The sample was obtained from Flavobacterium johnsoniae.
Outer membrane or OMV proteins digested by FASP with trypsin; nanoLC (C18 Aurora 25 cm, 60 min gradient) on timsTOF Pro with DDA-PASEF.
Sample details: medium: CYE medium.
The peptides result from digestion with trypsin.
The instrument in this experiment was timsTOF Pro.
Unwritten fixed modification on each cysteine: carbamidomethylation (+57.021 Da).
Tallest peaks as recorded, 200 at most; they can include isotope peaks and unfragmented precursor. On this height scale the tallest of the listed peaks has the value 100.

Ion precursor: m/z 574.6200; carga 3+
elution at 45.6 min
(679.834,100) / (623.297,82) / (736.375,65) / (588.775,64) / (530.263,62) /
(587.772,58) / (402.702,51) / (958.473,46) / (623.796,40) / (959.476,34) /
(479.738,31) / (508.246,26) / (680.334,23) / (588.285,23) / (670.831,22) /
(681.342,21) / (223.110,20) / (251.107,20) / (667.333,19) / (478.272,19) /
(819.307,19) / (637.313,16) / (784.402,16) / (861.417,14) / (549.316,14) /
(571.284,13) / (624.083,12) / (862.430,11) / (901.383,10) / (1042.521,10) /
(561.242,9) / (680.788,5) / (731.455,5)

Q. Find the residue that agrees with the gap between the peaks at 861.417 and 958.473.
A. Gap of 97.056 observed, consistent with residue mass 97.053 for proline (P).

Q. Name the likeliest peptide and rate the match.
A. SYIIADTPGHVEYTR
Estimated probability: 99%

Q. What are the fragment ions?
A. a2 at 223.110, b2 at 251.107, y6++ at 402.702, y8++ at 479.738, y9++ at 530.263, y10++ at 587.772, y11++ at 623.297, y11++ iso1 at 623.796, y5 at 667.333, y12-H2O++ at 670.831, y12++ at 679.834, y12++ iso1 at 680.334, y13++ at 736.375, y7 at 861.417, y8 at 958.473, y8 iso1 at 959.476